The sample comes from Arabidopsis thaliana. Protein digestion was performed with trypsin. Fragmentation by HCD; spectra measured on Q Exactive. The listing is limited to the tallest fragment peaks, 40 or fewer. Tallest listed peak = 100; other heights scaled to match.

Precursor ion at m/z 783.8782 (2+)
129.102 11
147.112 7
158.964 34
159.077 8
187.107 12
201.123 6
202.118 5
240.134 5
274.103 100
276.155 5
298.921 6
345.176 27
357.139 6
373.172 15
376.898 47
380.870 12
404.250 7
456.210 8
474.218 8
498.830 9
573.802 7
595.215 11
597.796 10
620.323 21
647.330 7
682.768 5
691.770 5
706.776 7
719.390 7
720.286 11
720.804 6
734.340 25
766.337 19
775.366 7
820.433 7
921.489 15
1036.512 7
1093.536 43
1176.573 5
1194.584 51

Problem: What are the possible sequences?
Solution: {"TGDVTGDTTVSEKEK": 0.99}

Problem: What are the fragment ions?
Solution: y1-H2O 129.102, y1 147.112, b2 159.077, VS internal 187.107, VT internal 201.123, b3 274.103, y2 276.155, a4 345.176, b4 373.172, y3 404.250, b5-H2O 456.210, b5 474.218, y11^2+ 597.796, y5 620.323, y12^2+ 647.330, y6 719.390, parent-NH3^2+ 775.366, y7 820.433, y8 921.489, y9 1036.512, y10 1093.536, y11-H2O 1176.573, y11 1194.584

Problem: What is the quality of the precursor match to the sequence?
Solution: Calculation gives m/z 783.8783, hence an error of -0.1 ppm.

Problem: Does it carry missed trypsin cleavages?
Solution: 1, on the C-terminal side of K13.

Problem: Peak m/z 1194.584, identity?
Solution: m/z: 1194.584 | Ion: y11 | Description: the last 11 residues (TGDTTVSEKEK), charge 1+